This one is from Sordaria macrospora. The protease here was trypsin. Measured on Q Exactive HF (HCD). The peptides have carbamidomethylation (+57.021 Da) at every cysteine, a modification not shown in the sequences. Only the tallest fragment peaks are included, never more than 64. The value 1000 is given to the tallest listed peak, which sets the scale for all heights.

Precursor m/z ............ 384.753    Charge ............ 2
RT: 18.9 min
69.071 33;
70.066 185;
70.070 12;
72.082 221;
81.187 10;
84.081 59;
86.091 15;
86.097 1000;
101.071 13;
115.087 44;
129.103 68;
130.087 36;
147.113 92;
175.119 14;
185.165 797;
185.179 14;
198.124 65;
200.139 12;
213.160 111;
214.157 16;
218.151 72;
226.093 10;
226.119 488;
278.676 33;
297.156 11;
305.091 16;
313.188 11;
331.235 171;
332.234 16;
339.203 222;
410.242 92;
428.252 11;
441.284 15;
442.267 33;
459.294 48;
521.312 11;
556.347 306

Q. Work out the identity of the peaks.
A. imm(P) (70.066) | imm(V) (72.082) | imm(K-NH3) (84.081) | imm(L/I) (86.097) | imm(Q) (101.071) | y1-H2O+ (129.103) | y1-NH3+ (130.087) | y1+ (147.113) | a2+ (185.165) | internal-PQ-CO (198.124) | y2-H2O+ (200.139) | b2+ (213.160) | y2+ (218.151) | internal-PQ (226.119) | y5++ (278.676) | internal-QIA (313.188) | y3+ (331.235) | internal-PQI (339.203) | internal-PQIA (410.242) | y4-H2O+ (441.284) | y4-NH3+ (442.267) | y4+ (459.294) | y5+ (556.347)

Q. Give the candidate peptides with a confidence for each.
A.
1. IVPQIAK (0.99)